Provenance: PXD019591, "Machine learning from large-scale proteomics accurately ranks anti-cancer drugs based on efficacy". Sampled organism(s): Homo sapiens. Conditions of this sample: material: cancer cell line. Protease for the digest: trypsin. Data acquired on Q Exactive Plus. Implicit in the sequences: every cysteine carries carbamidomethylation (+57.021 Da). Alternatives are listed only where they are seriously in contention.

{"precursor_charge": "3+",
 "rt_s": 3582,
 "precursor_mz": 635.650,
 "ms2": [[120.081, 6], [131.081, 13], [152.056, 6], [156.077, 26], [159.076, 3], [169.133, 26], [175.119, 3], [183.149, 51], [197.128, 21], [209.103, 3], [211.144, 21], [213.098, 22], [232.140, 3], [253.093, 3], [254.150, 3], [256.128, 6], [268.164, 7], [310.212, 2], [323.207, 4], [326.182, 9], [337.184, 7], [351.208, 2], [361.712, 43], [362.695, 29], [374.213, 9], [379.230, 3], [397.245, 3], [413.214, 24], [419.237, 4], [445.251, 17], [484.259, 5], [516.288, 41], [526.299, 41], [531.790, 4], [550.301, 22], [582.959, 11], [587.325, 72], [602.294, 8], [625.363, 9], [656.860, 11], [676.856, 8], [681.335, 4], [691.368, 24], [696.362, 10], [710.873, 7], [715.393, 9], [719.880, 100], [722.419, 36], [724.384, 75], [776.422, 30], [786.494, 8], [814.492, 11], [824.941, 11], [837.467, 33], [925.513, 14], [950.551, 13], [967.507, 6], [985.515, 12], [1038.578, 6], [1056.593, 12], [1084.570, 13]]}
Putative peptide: SAPLGS[Phospho]GGFTLLHAAAAAGR
P(correct): 99%
PTMs: phosphorylation on S6
Intensity explained: 61%
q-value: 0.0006
From protein: tRNA endonuclease ANKZF1 (ANKZF1, Q9H8Y5)
Protein's organism: Homo sapiens
Observed mass: 1903.928 Da
Residues the ladder does not order: S1-A2, L4-S6, G7-F9
Assignments: 719.880 y16-98(2+), 724.384 y8, 587.325 y7, 183.149 internal PL-28, 526.299 y11(2+), 516.288 y6, 837.467 y9, 776.422 y17-98(2+), 362.695 y8(2+), 691.368 y15-98(2+), 211.144 internal PL, 445.251 y5, 131.081 a2, 950.551 y10, 582.959 y18(3+), 656.860 y14(2+), 824.941 y18-98(2+), 374.213 y4, 268.164 internal PLG, 256.128 b3, 120.081 immonium F, 419.237 y9(2+), 175.119 y1, 159.076 b2, 232.140 y2, 209.103 internal HA